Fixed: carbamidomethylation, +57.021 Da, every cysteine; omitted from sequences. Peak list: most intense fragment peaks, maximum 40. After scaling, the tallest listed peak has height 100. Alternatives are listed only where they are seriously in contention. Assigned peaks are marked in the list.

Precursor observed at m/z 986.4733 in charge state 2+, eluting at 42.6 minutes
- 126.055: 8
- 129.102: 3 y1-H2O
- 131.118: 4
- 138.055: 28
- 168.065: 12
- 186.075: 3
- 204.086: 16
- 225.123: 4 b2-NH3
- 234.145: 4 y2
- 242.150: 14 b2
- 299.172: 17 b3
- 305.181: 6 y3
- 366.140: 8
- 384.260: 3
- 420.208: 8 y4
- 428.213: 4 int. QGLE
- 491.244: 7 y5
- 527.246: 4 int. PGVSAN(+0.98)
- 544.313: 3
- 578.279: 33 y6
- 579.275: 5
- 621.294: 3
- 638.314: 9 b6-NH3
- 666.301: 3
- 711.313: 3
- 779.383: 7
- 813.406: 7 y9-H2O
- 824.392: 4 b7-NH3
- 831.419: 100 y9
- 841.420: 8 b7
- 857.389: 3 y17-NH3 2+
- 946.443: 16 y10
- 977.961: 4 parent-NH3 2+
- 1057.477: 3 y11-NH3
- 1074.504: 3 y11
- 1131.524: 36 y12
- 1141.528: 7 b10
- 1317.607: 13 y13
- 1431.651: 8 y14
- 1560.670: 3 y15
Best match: LQGLENWGQDPGVSAN(+0.98)ASK
How sure: firm, 99%
Competing matches: none close
Modifications: deamidation on N16; Elemental formula: C84H130N24O31; Calculated monoisotopic mass: 1970.9334 Da; Share of listed intensity explained: 75%; Bonds covered: 14 of 18; Protein match: Pre-B-cell leukemia transcription factor-interacting protein 1 (PBXIP1, Q96AQ6); Species: Homo sapiens; Neutral mass: 1970.932 Da; Order not fixed by the main ion series: L1-Q2, P11-V13, S18-K19

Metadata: This sample is of Homo sapiens origin. Digested with trypsin. Fragmented by HCD.